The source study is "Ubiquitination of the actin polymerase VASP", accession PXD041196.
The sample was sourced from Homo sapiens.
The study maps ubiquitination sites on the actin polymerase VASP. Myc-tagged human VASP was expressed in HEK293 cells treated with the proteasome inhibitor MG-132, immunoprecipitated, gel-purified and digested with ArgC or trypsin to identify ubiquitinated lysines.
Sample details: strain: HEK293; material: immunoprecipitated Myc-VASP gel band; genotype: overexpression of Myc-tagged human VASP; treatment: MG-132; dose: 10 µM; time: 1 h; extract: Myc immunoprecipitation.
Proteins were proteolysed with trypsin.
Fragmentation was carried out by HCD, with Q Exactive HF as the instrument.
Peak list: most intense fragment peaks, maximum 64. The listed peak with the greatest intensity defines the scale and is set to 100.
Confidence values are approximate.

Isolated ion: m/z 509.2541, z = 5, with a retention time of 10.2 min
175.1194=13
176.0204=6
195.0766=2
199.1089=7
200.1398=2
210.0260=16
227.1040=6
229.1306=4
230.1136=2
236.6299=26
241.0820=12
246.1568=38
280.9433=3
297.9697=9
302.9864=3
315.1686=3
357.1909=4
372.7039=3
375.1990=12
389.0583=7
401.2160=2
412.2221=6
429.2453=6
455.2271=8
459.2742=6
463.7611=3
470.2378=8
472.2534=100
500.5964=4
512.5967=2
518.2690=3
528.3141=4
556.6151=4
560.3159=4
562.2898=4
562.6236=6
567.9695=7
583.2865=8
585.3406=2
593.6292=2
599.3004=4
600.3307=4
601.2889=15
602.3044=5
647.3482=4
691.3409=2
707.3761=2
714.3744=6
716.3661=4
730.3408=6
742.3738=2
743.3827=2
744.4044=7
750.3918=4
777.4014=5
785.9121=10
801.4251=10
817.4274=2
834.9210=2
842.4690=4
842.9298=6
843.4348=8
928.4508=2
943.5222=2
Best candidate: KATQVGEKTPKDESANQEEPEAR
Conf.: 99%
Mods: none
Chemical formula: C104H172N32O42
Precursor mass error: +1.3 ppm
Share of listed intensity explained: 68%
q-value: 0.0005
Protein match: Vasodilator-stimulated phosphoprotein (VASP, P50552)
Protein positions: 276-298
Measured neutral mass: 2541.234 Da
Residues whose order the peaks leave open: K1-A2, T3-Q4, P10-S14
Labelled peaks: y1 at 175.1194; internal-TP at 199.1089; b2 at 200.1398; internal-EP at 227.1040; y2-NH3 at 229.1306; internal-TQ at 230.1136; y4^2 at 236.6299; y2 at 246.1568; internal-GEK at 315.1686; y3-H2O at 357.1909; y3 at 375.1990; b4-NH3 at 412.2221; b4 at 429.2453; y4-NH3 at 455.2271; y4 at 472.2534; b14^3 at 500.5964; b5 at 528.3141; b16^3 at 562.2898; b16^3 M+1 at 562.6236; y5-H2O at 583.2865; b6 at 585.3406; y5 at 601.2889; b7 at 714.3744; y6 at 730.3408; b14^2 at 750.3918; b15-NH3^2 at 777.4014; b15^2 at 785.9121; b8 at 842.4690; b16^2 at 842.9298; b16^2 M+1 at 843.4348; b9 at 943.5222